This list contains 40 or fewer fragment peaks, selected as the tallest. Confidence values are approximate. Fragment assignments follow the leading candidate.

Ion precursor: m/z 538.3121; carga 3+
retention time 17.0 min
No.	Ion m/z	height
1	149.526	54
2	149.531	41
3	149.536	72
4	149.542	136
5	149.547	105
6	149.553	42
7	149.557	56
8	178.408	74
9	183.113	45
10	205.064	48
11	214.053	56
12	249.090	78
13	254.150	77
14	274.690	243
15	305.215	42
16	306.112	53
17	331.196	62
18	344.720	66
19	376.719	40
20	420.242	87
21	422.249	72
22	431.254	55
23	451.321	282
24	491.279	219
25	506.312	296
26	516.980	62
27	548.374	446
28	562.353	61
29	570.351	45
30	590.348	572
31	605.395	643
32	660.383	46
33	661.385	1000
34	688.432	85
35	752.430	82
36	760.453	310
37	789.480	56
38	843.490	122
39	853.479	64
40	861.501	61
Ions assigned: 274.690: y2++, 305.215: whole tag, 422.249: y5-H2O++, 431.254: y5++, 451.321: y1+, 548.374: y2+, 752.430: b4+, 760.453: y4+, 843.490: y5-H2O+, 853.479: b5+, 861.501: y5+
What it could be:
1. (tmtpro)-YGINTDPPK(tmtpro) (fairly confident, 95%)
Molecular formula: C61[13C]14H119N13[15N]4O21
Backbone bonds with an ion: 4 of 8
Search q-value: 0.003
Protein match: Splicing factor 3B subunit 6 (SF3B6, Q9Y3B4)
Protein's organism: Homo sapiens
Neutral mass: 1611.914 Da
Order not fixed by the main ion series: Y1-N4, D6-P7

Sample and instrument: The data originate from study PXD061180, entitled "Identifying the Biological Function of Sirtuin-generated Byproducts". The sample analysed here came from Homo sapiens. Recorded for this sample: strain: HCT116; material: cell lysate; extract: soluble fraction after 48-58 °C heat gradient; multiplexed treatments: water control, O-acetyl-ADP-ribose, ADP-ribose, nicotinamide, NAD, AMP (1 mM each). The digesting enzyme was trypsin. Spectra from Orbitrap Fusion Lumos, fragmentation method HCD.